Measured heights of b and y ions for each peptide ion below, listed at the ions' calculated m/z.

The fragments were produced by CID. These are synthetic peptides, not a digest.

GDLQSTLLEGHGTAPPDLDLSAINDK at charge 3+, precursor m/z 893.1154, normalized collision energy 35
1. 262.140;0.001 y2
2. 286.140;0.003 b3
3. 324.172;0.001 y6²⁺
4. 376.183;0.011 y3
5. 414.198;0.004 b4
6. 438.227;0.001 y8²⁺
7. 489.267;0.010 y4
8. 494.769;0.002 y9²⁺
9. 501.230;0.004 b5
10. 552.283;0.003 y10²⁺
11. 560.304;0.014 y5
12. 600.809;0.013 y11²⁺
13. 602.278;0.005 b6
14. 604.799;0.001 b12²⁺
15. 647.336;0.026 y6
16. 649.335;1.000 y12²⁺
17. 655.323;0.013 b13²⁺
18. 684.854;0.070 y13²⁺
19. 690.841;0.066 b14²⁺
20. 715.362;0.012 b7
21. 735.378;0.001 y14²⁺
22. 739.368;0.030 b15²⁺
23. 760.420;0.020 y7
24. 763.888;0.007 y15²⁺
25. 828.446;0.018 b8
26. 860.929;0.068 y17²⁺
27. 875.447;0.046 y8
28. 901.950;0.003 b18²⁺
29. 957.489;0.014 b9
30. 959.463;0.005 b19²⁺
31. 988.531;0.020 y9
32. 1014.510;0.002 b10
33. 1016.005;0.014 b20²⁺
34. 1103.558;0.009 y10
35. 1200.611;0.059 y11
36. 1253.145;0.002 y24²⁺
37. 1297.663;0.122 y12
38. 1309.638;0.032 b13
39. 1310.659;0.018 y25²⁺
40. 1368.701;0.014 y13
41. 1380.675;0.298 b14
42. 1469.748;0.001 y14
43. 1477.728;0.001 b15
44. 1689.808;0.001 b17

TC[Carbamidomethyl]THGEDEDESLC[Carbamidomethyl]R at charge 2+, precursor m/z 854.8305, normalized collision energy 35
1. 262.086;0.023 b2
2. 335.150;0.031 y2
3. 363.133;0.027 b3
4. 448.234;0.028 y3
5. 500.192;0.126 b4
6. 512.206;0.001 y8²⁺
7. 535.266;0.165 y4
8. 557.214;0.031 b5
9. 587.701;0.001 b10²⁺
10. 605.238;0.009 y10²⁺
11. 631.217;0.004 b11²⁺
12. 664.308;0.402 y5
13. 673.768;0.567 y11²⁺
14. 686.256;0.128 b6
15. 687.759;0.019 b12²⁺
16. 724.291;0.322 y12²⁺
17. 779.335;0.155 y6
18. 801.283;0.290 b7
19. 804.307;0.076 y13²⁺
20. 908.378;0.311 y7
21. 930.326;0.096 b8
22. 1023.405;0.337 y8
23. 1045.353;0.290 b9
24. 1152.447;0.160 y9
25. 1174.395;0.147 b10
26. 1209.469;1.000 y10
27. 1261.427;0.035 b11
28. 1346.528;0.194 y11
29. 1374.511;0.032 b12
30. 1447.575;0.139 y12
31. 1534.542;0.037 b13

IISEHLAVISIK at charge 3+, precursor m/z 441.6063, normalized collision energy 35
1. 147.113;0.001 y1
2. 227.175;0.062 b2
3. 230.660;0.001 y4²⁺
4. 260.197;0.001 y2
5. 290.658;0.003 b5²⁺
6. 314.207;0.001 b3
7. 347.200;0.008 b6²⁺
8. 347.229;0.008 y3
9. 372.255;0.004 y7²⁺
10. 382.719;0.002 b7²⁺
11. 432.253;0.004 b8²⁺
12. 460.313;0.006 y4
13. 488.795;0.001 b9²⁺
14. 505.306;0.005 y9²⁺
15. 532.311;0.001 b10²⁺
16. 548.822;1.000 y10²⁺
17. 559.381;0.011 y5
18. 580.309;0.007 b5
19. 605.364;0.150 y11²⁺
20. 630.419;0.018 y6
21. 693.393;0.001 b6
22. 743.503;0.006 y7
23. 764.430;0.001 b7
24. 863.499;0.001 b8
25. 880.561;0.001 y8
26. 976.583;0.001 b9
27. 1009.604;0.001 y9
28. 1063.615;0.001 b10
29. 1096.636;0.001 y10

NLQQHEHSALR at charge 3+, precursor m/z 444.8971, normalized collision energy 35
1. 175.119;0.072 y1
2. 180.124;0.001 y3²⁺
3. 228.134;0.130 b2
4. 288.203;0.020 y2
5. 292.169;0.039 y5²⁺
6. 311.159;0.010 b5²⁺
7. 356.193;0.099 b3
8. 356.690;0.099 y6²⁺
9. 359.240;0.050 y3
10. 375.680;0.012 b6²⁺
11. 425.220;0.282 y7²⁺
12. 446.272;0.007 y4
13. 484.251;0.015 b4
14. 487.726;0.023 b8²⁺
15. 489.249;0.116 y8²⁺
16. 523.244;0.013 b9²⁺
17. 553.279;1.000 y9²⁺
18. 579.786;0.013 b10²⁺
19. 583.331;0.040 y5
20. 609.821;0.146 y10²⁺
21. 621.310;0.023 b5
22. 712.374;0.017 y6
23. 750.353;0.011 b6
24. 849.433;0.017 y7
25. 974.444;0.001 b8
26. 977.491;0.001 y8
27. 1158.565;0.001 b10

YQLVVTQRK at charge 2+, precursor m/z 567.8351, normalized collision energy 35
1. 292.129;0.702 b2
2. 303.214;0.042 y2
3. 316.198;0.021 y5²⁺
4. 365.732;0.016 y6²⁺
5. 405.213;0.476 b3
6. 422.274;0.255 y7²⁺
7. 431.272;0.096 y3
8. 486.303;0.145 y8²⁺
9. 494.782;0.026 b8²⁺
10. 504.282;0.219 b4
11. 532.320;0.480 y4
12. 603.350;0.058 b5
13. 631.389;0.888 y5
14. 704.398;0.013 b6
15. 730.457;0.754 y6
16. 832.456;0.006 b7
17. 843.541;1.000 y7
18. 971.600;0.008 y8
19. 988.557;0.063 b8

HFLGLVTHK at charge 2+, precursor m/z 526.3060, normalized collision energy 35
1. 147.113;0.001 y1
2. 228.124;0.001 b4²⁺
3. 242.648;0.001 y4²⁺
4. 284.172;0.058 y2
5. 284.666;0.058 b5²⁺
6. 285.135;0.745 b2
7. 299.190;0.001 y5²⁺
8. 327.700;0.006 y6²⁺
9. 334.200;0.001 b6²⁺
10. 384.242;0.005 y7²⁺
11. 384.724;0.005 b7²⁺
12. 385.219;0.083 y3
13. 398.219;0.090 b3
14. 453.253;0.135 b8²⁺
15. 455.240;0.025 b4
16. 457.777;0.088 y8²⁺
17. 484.288;0.061 y4
18. 568.324;0.065 b5
19. 597.372;0.028 y5
20. 654.393;0.354 y6
21. 667.393;0.117 b6
22. 767.477;1.000 y7
23. 768.440;0.495 b7
24. 905.499;0.081 b8
25. 914.546;0.354 y8

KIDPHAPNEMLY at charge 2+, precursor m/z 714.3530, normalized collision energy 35
1. 242.186;0.004 b2
2. 295.165;0.029 y2
3. 331.685;0.001 b6²⁺
4. 357.213;0.285 b3
5. 426.206;0.009 y3
6. 437.233;0.005 b8²⁺
7. 454.266;0.003 b4
8. 487.724;0.007 y8²⁺
9. 501.754;0.033 b9²⁺
10. 536.250;0.002 y9²⁺
11. 555.248;0.004 y4
12. 567.274;0.163 b10²⁺
13. 591.325;0.091 b5
14. 593.763;0.001 y10²⁺
15. 623.816;1.000 b11²⁺
16. 650.306;0.006 y11²⁺
17. 662.362;0.279 b6
18. 669.291;0.004 y5
19. 759.415;0.004 b7
20. 766.344;0.258 y6
21. 837.381;0.079 y7
22. 873.458;0.010 b8
23. 974.440;0.009 y8
24. 1002.500;0.037 b9
25. 1071.493;0.495 y9
26. 1133.541;0.072 b10
27. 1186.520;0.021 y10
28. 1246.625;0.009 b11
29. 1299.604;0.015 y11

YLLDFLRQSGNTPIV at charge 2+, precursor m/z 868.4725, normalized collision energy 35
1. 277.155;0.024 b2
2. 328.223;0.322 y3
3. 390.239;0.016 b3
4. 429.271;0.149 y4
5. 461.263;0.003 b7²⁺
6. 486.267;0.001 y9²⁺
7. 505.266;0.051 b4
8. 525.293;0.032 b8²⁺
9. 543.314;0.022 y5
10. 568.809;0.005 b9²⁺
11. 597.319;0.007 b10²⁺
12. 600.335;0.063 y6
13. 616.343;0.005 y11²⁺
14. 652.334;0.070 b5
15. 654.341;0.028 b11²⁺
16. 673.857;0.014 y12²⁺
17. 687.367;0.113 y7
18. 704.865;0.271 b12²⁺
19. 730.399;0.078 y13²⁺
20. 753.391;0.145 b13²⁺
21. 765.418;0.125 b6
22. 786.941;0.088 y14²⁺
23. 809.933;1.000 b14²⁺
24. 815.426;0.078 y8
25. 921.519;0.203 b7
26. 971.527;0.217 y9
27. 1049.578;0.236 b8
28. 1084.611;0.074 y10
29. 1136.610;0.371 b9
30. 1193.631;0.132 b10
31. 1231.679;0.064 y11
32. 1307.674;0.362 b11
33. 1346.706;0.063 y12
34. 1408.722;0.997 b12
35. 1459.790;0.019 y13
36. 1505.775;0.002 b13
37. 1618.859;0.001 b14

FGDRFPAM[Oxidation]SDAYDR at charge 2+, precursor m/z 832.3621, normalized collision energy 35
1. 290.146;0.014 y2
2. 320.124;0.015 b3
3. 396.195;0.038 b7²⁺
4. 437.174;0.032 y7²⁺
5. 453.209;0.034 y3
6. 469.713;0.021 b8²⁺
7. 476.225;0.154 b4
8. 513.229;0.037 b9²⁺
9. 521.219;0.068 y9²⁺
10. 524.246;1.000 y4
11. 594.753;0.057 y10²⁺
12. 606.261;0.363 b11²⁺
13. 623.294;0.124 b5
14. 639.273;0.063 y5
15. 672.804;0.804 y11²⁺
16. 687.793;0.102 b12²⁺
17. 720.346;0.148 b6
18. 726.305;0.213 y6
19. 730.317;0.140 y12²⁺
20. 745.306;0.065 b13²⁺
21. 758.828;0.135 y13²⁺
22. 791.383;0.516 b7
23. 873.341;0.053 y7
24. 938.419;0.116 b8
25. 944.378;0.028 y8
26. 1025.451;0.055 b9
27. 1041.431;0.126 y9
28. 1140.478;0.782 b10
29. 1188.499;0.124 y10
30. 1211.515;0.085 b11
31. 1374.578;0.077 b12
32. 1459.627;0.015 y12
33. 1489.605;0.473 b13
34. 1516.649;0.060 y13

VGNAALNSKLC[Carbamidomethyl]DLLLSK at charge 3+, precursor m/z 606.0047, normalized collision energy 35
1. 174.118;0.001 y3²⁺
2. 234.145;0.021 y2
3. 271.140;0.068 b3
4. 287.202;0.001 y5²⁺
5. 342.177;0.123 b4
6. 347.229;0.026 y3
7. 413.214;0.079 b5
8. 424.731;0.021 y7²⁺
9. 428.238;0.007 b9²⁺
10. 460.313;0.031 y4
11. 481.273;0.060 y8²⁺
12. 484.780;0.016 b10²⁺
13. 526.298;0.046 b6
14. 545.320;0.053 y9²⁺
15. 564.795;0.021 b11²⁺
16. 573.397;0.080 y5
17. 588.836;0.125 y10²⁺
18. 622.309;0.024 b12²⁺
19. 640.341;0.013 b7
20. 645.858;0.391 y11²⁺
21. 678.851;0.012 b13²⁺
22. 688.424;0.067 y6
23. 702.400;0.794 y12²⁺
24. 727.373;0.015 b8
25. 735.393;0.021 b14²⁺
26. 737.919;1.000 y13²⁺
27. 773.437;0.405 y14²⁺
28. 791.935;0.018 b15²⁺
29. 830.459;0.739 y15²⁺
30. 835.451;0.025 b16²⁺
31. 848.455;0.107 y7
32. 855.468;0.020 b9
33. 858.969;0.833 y16²⁺
34. 961.539;0.055 y8
35. 968.552;0.014 b10
36. 1089.634;0.006 y9
37. 1128.583;0.006 b11
38. 1176.666;0.003 y10
39. 1243.610;0.001 b12
40. 1290.709;0.004 y11
41. 1356.694;0.001 b13
42. 1403.793;0.001 y12

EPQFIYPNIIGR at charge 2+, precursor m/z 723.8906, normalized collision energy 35
1. 227.103;0.001 b2
2. 232.140;0.032 y2
3. 345.224;0.082 y3
4. 355.161;0.004 b3
5. 416.737;0.003 y7²⁺
6. 458.309;0.011 y4
7. 502.230;0.014 b4
8. 546.814;0.007 y9²⁺
9. 572.352;0.017 y5
10. 610.843;0.048 y10²⁺
11. 615.314;0.048 b5
12. 659.369;0.024 y11²⁺
13. 669.404;0.627 y6
14. 778.377;0.029 b6
15. 832.468;1.000 y7
16. 875.430;0.001 b7
17. 945.552;0.167 y8
18. 989.473;0.004 b8
19. 1092.620;0.046 y9
20. 1102.557;0.007 b9
21. 1215.641;0.006 b10
22. 1220.679;0.007 y10
23. 1272.662;0.001 b11

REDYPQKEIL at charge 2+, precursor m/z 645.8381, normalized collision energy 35
1. 245.186;0.085 y2
2. 286.151;0.056 b2
3. 331.151;0.028 b5²⁺
4. 364.221;0.022 y6²⁺
5. 374.229;0.032 y3
6. 395.180;0.020 b6²⁺
7. 401.178;0.788 b3
8. 459.227;0.152 b7²⁺
9. 502.324;0.177 y4
10. 503.266;0.055 y8²⁺
11. 523.749;1.000 b8²⁺
12. 564.241;0.815 b4
13. 567.787;0.031 y9²⁺
14. 580.291;0.988 b9²⁺
15. 630.382;0.053 y5
16. 661.294;0.047 b5
17. 727.435;0.117 y6
18. 789.353;0.774 b6
19. 890.498;0.356 y7
20. 917.448;0.423 b7
21. 1005.525;0.019 y8
22. 1046.490;0.100 b8
23. 1134.568;0.008 y9
24. 1159.574;0.002 b9